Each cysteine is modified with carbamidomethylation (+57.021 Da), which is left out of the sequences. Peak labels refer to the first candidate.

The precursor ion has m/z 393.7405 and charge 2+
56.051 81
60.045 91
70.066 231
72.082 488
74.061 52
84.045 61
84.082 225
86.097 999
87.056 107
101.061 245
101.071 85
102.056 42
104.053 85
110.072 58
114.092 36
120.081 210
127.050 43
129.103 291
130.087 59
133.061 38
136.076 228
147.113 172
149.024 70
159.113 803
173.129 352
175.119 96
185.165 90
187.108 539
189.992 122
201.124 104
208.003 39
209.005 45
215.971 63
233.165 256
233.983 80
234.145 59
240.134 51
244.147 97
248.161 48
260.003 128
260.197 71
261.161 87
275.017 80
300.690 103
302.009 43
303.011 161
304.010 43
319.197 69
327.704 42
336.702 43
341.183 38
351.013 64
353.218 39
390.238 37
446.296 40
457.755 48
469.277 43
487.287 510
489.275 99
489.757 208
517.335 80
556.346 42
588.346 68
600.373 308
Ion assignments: 147.113 (y1), 248.161 (y2), 319.197 (y3), 390.238 (y4), 487.287 (y5), 244.147 (y5 2+), 600.373 (y6), 300.690 (y6 2+), 187.108 (b2), 129.103 (y1-H2O), 130.087 (y1-NH3), 469.277 (y5-H2O), 60.045 (a1), 159.113 (a2), 240.134 (PAA internal), 341.183 (PAAT internal), 353.218 (LPAA internal), 70.066 (Imm-P), 72.082 (Imm-V), 74.061 (Imm-T), 84.082 (Imm-K-NH3), 86.097 (Imm-L/I)
Proposed peptide: SVLPAATK
Probability: 0.99
Modifications: none
Molecular formula: C35H63N9O11
Theoretical neutral mass: 785.4647 Da
Precursor error: +2.2 ppm
Bond coverage: 6 of 7
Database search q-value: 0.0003
Neutral mass: 785.466 Da

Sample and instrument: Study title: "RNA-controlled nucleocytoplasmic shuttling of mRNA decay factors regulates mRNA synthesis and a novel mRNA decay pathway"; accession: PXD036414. The sample is from Saccharomyces cerevisiae. FLAG-tagged Xrn1 interactome affinity purified from yeast, separated by SDS-PAGE, in-gel trypsin digestion, LC-MS/MS on Q Exactive. Experimental condition: treatment: anti-FLAG pull-down (bait Xrn1-FLAG); extract: SDS-PAGE in-gel tryptic digest. Cleavage enzyme: trypsin. How were the spectra acquired? On Q Exactive, using HCD.